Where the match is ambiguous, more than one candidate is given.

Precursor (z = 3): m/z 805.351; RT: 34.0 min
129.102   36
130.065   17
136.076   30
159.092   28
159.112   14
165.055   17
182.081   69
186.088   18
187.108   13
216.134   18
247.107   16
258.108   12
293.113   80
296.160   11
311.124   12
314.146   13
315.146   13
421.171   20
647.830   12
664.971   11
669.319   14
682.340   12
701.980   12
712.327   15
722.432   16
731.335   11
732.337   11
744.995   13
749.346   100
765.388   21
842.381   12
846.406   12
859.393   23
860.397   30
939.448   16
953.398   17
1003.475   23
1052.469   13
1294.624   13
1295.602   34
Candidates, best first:
#1 VSKESPHWQSKS(ph)PGSSWQEY (fair, 70%)
#2 VSKESPHWQS(ph)KSPGSSWQEY (speculative, 15%)
From protein: Protein PRRC2B (PRRC2B, Q5JSZ5)
Peak annotations (first sequence):
129.102   36 <?>
130.065   17 <?>
136.076   30 <immonium Y>
159.092   28 <immonium W>
159.112   14 <a2>
165.055   17 <?>
182.081   69 <y1>
186.088   18 <?>
187.108   13 <b2>
216.134   18 <internal-SK>
247.107   16 <?>
258.108   12 <internal-QE>
293.113   80 <y2-18>
296.160   11 <?>
311.124   12 <y2>
314.146   13 <?>
315.146   13 <internal-WQ>
421.171   20 <y3-18>
647.830   12 <b11(2+)>
664.971   11 <?>
669.319   14 <?>
682.340   12 <b12-98(2+)>
701.980   12 <?>
712.327   15 <?>
722.432   16 <?>
731.335   11 <b12(2+)>
732.337   11 <?>
744.995   13 <?>
749.346   100 <?>
765.388   21 <b7>
842.381   12 <?>
846.406   12 <b16-98(2+)>
859.393   23 <?>
860.397   30 <?>
939.448   16 <b17-98(2+)>
953.398   17 <y8>
1003.475   23 <b18-98(2+)>
1052.469   13 <b18(2+)>
1294.624   13 <?>
1295.602   34 <?>

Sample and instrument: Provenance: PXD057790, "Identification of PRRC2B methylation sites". Taxon: Homo sapiens. Conditions of this sample: strain: HEK 293T; extract: chymotrypsin digest. enzyme=chymotrypsin. The peptide ions were fragmented by HCD; the mass spectrometer was Q Exactive.